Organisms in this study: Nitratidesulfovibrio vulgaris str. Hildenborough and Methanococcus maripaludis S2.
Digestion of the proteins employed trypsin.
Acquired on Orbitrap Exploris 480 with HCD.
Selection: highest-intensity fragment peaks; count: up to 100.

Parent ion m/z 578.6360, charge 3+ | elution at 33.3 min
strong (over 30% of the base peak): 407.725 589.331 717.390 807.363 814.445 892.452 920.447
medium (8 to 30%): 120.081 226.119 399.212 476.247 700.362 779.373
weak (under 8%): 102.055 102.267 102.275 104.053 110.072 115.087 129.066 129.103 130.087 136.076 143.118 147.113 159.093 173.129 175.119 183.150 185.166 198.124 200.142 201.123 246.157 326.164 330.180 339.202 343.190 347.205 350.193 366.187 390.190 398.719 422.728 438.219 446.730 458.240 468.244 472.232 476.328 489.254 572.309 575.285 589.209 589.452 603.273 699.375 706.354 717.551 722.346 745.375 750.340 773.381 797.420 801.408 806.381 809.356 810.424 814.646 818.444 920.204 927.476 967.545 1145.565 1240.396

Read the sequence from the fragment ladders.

The neutral mass is 1732.886 Da for the 3+ precursor at m/z 578.6360.

y series, C-terminal end first, starting from the mass of water plus a proton (19.018):
y1 175.119: +156.101 = R
y2 246.157: +71.038 = A
y3 347.205: +101.048 = T
y4 476.247: +129.042 = E
y5 589.331: +113.084 = L/I
y6 717.390: +128.059 = Q
y7 814.445: +97.055 = P
Subtracting the last y ion from MH+: 919.45 = a gap (residues unknown)

The b series goes from the N-terminus, and its starting value is a proton (1.007):
b2 343.190: +342.183 = a gap that may be R + W (this step gives no order)
b3 472.232: +129.042 = E
b4 603.273: +131.041 = M
b5 750.340: +147.067 = F
b6 807.363: +57.023 = G
b7 920.447: +113.084 = L/I
b9 1145.565: +225.118 = a gap that may be P + Q (this step gives no order)

Reading, N- to C-terminus: <gap 342.183>EMFGLPQLETAR (unresolved stretches are given as masses). Any L could be I.

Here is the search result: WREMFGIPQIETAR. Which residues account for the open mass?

Gap 342.183 -> WR (342.180)
The peptide's calculated mass is 1732.872 Da.

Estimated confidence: 99%
Ions assigned: 102.06: Imm-E; 104.05: Imm-M; 120.08: Imm-F; 159.09: Imm-W; 175.12: y1; 198.12: int PQ-CO; 226.12: int PQ; 246.16: y2; 326.16: b2-NH3; 330.18: y3-NH3; 339.20: int IPQ; 343.19: b2; 347.21: y3; 350.19: y6-H2O++; 398.72: y7-H2O++; 399.21: y7-NH3++; 407.73: y7++; 458.24: y4-H2O; 468.24: int PQIE; 472.23: b3; 476.25: y4; 572.31: y5-NH3; 589.33: y5; 603.27: b4; 699.38: y6-H2O; 700.36: y6-NH3; 717.39: y6; 722.35: a5; 750.34: b5; 779.37: a6; 797.42: y7-NH3; 807.36: b6; 814.45: y7; 892.45: a7; 920.45: b7; 1145.57: b9